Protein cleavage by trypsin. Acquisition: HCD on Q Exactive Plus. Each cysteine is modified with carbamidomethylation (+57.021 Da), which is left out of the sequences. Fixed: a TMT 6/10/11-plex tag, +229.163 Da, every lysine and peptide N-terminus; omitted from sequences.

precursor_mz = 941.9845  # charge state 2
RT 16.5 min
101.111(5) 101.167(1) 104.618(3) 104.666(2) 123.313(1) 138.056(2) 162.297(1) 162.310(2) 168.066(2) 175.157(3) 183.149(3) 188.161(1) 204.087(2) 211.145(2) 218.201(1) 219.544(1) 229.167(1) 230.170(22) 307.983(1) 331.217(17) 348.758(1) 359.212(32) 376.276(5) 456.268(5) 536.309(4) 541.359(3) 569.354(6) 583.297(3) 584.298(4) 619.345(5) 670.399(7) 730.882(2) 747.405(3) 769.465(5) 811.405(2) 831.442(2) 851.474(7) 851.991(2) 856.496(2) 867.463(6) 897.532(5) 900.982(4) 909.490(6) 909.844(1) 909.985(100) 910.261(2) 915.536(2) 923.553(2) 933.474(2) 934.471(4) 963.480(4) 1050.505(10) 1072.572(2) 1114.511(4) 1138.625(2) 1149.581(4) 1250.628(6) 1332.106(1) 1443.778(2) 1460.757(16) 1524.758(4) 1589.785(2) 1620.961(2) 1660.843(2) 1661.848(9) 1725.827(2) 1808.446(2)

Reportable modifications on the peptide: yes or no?
Yes, list oxidation on M10.

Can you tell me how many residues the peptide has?
A total of 12 residues.

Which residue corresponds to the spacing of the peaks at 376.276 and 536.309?
The two peaks differ by 160.033; this matches cysteine (C) with carbamidomethylation, residue mass 160.031.

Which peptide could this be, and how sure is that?
EPITVSSEQM[Oxidation]CK - confident, 99%

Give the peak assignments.
prec-CH4SO++ 909.985 | b1 359.212 | cleaved tag 230.170 | a1 331.217 | y11-CH4SO 1460.757 | y7-CH4SO 1050.505 | b4 670.399 | b3 569.354 | y9-CH4SO 1250.628 | b2 456.268 | y1 376.276 | y3-CH4SO 619.345 | b5 769.465 | y2 536.309 | y11 1524.758 | y7 1114.511 | y8-CH4SO 1149.581 | y6-CH4SO 963.480 | a3 541.359 | y4-CH4SO 747.405 | y4 811.405 | b6 856.496 | b8 1072.572 | prec-NH3++ 933.474

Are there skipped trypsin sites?
No missed cleavages.

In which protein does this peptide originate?
Carbonic anhydrase 2 (CA2, P07630), residues 213 to 224.

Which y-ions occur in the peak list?
y1, y2, y4, y7 and y11.

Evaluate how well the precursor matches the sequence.
The computed m/z is 941.9864; the error is therefore -2.0 ppm.